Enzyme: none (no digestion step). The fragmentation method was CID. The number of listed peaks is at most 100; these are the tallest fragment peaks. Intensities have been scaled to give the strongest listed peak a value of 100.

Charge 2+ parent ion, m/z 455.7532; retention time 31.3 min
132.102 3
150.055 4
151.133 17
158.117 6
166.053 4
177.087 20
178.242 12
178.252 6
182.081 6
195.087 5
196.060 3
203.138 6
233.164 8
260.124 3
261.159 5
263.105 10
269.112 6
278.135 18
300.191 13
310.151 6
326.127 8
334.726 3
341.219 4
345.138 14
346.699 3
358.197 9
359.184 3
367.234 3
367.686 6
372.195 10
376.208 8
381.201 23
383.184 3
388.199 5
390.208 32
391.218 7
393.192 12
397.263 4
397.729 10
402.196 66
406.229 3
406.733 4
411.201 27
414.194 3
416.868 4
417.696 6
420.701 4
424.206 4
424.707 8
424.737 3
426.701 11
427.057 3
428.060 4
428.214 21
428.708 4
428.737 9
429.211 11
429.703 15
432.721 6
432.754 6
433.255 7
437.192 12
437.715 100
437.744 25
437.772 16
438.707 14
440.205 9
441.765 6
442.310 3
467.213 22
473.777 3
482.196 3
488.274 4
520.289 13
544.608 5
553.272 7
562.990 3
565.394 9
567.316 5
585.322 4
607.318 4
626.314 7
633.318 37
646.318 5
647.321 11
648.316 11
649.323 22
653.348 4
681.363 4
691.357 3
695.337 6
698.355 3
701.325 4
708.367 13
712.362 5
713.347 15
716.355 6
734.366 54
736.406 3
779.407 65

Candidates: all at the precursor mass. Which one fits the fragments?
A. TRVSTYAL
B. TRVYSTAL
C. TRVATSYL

The answer is TRVYSTAL, option B.

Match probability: 0.98
Peaks accounted for: y1+ (132.10), y2+ (203.14), b7-H2O++ (381.20), b7++ (390.21), y4+ (391.22), b4+ (520.29), b5+ (607.32), y6+ (653.35), b6+ (708.37), b7+ (779.41)
Likely interfering peptide: GHMPPLTSA (2+, m/z 455.73): y2+ (177.09), b2+ (195.09), y3+ (278.14), b3+ (326.13), y5+ (488.27), y6+ (585.32), b6+ (633.32), b7+ (734.37)